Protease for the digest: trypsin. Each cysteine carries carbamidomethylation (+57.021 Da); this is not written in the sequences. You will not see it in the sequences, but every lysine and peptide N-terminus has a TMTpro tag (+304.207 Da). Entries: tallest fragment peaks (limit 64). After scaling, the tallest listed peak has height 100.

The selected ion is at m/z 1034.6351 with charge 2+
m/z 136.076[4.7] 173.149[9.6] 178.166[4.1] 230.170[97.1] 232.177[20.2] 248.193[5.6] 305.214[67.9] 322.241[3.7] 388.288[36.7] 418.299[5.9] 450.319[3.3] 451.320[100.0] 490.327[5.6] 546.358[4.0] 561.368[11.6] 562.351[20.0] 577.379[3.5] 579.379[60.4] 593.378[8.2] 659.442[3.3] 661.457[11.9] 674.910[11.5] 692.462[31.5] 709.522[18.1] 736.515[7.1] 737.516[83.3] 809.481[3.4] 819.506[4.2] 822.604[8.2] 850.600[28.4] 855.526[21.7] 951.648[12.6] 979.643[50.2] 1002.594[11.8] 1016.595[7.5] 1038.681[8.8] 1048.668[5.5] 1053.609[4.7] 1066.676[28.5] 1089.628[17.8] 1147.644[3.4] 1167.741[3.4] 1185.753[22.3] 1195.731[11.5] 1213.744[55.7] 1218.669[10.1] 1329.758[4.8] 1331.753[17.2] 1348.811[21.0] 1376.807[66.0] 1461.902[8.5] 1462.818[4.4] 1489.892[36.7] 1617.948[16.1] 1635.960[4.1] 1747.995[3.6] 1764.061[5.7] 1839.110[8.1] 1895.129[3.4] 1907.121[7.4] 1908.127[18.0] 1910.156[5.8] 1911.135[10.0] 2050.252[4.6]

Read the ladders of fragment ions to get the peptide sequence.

Precursor: m/z 1034.6351; charge: 2+; neutral mass: 2067.256 Da.

The y ladder begins at 19.018 (water plus a proton) and is read from the C-terminus:
y1 451.320: +432.302 = K(+304.21)
y2 579.379: +128.059 = Q
y3 692.462: +113.083 = L/I
y4 855.526: +163.064 = Y
y5 1002.594: +147.068 = F
y6 1089.628: +87.034 = S
y7 1218.669: +129.041 = E
y8 1331.753: +113.084 = L/I
From the last y ion up to MH+: 736.51 = K(+304.21) with the terminal +304.21

The b-ion series, read from the N-terminus, with a start of 1.007 (one proton):
b1 737.516: +736.509 = K(+304.21) with the terminal +304.21
b2 850.600: +113.084 = L/I
b3 979.643: +129.043 = E
b4 1066.676: +87.033 = S
b5 1213.744: +147.068 = F
b6 1376.807: +163.063 = Y
b7 1489.892: +113.085 = L/I
b8 1617.948: +128.056 = Q
Last b -> MH+ - H2O (whole peptide): 432.30 = K(+304.21)

Spectrum assigned to KLESFYIQK (calc. 2067.255 Da). The mass differences alone cannot distinguish L from I.

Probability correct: 0.99
Ion assignments:
ion	m/z
imm(Y)	136.076
intact tag	305.214
y1	451.320
y2-H2O	561.368
y2-NH3	562.351
y2	579.379
y3	692.462
a1	709.522
b1	737.516
b8^2	809.481
a2	822.604
b2	850.600
y4	855.526
a3	951.648
b3	979.643
y5	1002.594
a4	1038.681
b4-H2O	1048.668
b4	1066.676
y6	1089.628
a5	1185.753
b5-H2O	1195.731
b5	1213.744
y7	1218.669
y8	1331.753
a6	1348.811
b6	1376.807
a7	1461.902
b7	1489.892
b8	1617.948